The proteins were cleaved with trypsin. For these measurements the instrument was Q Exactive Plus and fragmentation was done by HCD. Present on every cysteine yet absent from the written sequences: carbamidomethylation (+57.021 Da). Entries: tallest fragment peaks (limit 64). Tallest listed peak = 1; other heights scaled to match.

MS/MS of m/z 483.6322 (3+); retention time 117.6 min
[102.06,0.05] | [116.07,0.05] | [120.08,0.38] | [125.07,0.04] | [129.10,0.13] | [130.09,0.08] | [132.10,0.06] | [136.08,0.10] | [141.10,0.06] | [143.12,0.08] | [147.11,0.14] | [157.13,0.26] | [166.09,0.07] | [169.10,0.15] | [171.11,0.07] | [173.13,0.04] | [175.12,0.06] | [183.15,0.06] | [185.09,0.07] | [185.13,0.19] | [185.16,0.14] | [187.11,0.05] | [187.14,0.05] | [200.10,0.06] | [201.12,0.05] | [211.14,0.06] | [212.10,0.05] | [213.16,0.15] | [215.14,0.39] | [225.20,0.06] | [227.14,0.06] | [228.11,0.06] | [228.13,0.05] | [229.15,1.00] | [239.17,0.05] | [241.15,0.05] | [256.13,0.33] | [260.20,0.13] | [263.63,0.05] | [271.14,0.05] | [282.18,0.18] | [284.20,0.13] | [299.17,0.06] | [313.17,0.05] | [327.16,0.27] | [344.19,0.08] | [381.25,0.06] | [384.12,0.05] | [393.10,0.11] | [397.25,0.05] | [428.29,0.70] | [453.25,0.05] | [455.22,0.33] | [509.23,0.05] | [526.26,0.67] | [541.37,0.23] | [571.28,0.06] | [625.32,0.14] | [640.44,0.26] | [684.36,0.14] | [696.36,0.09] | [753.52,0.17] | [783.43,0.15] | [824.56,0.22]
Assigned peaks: {"y4": 428.29, "b6": 526.26, "b3": 256.13, "b5": 455.22, "b4": 327.16, "y6": 640.44, "int. AL-28": 157.13, "y5": 541.37, "y8": 824.56, "int. AL": 185.13, "int. LPA": 282.18, "y7": 753.52, "int. PA": 169.10, "int. LV": 213.16, "b7": 625.32, "y1": 147.11, "int. LV-28": 185.16, "y2": 260.20, "y1-18": 129.10, "int. VAL": 284.20, "b8": 696.36, "int. AV-28": 143.12, "y1-17": 130.09, "b2": 185.09, "int. AV": 171.11, "int. LP": 211.14, "a4": 299.17, "int. LP-28": 183.15, "int. VLPA": 381.25, "int. PA-28": 141.10, "int. AQ": 200.10, "int. AAQ": 271.14, "b6-17": 509.23, "a3": 228.13}
Matches:
#1 [Delta:H(2)C(2)]-TGAAQAVALVLPALK: 80%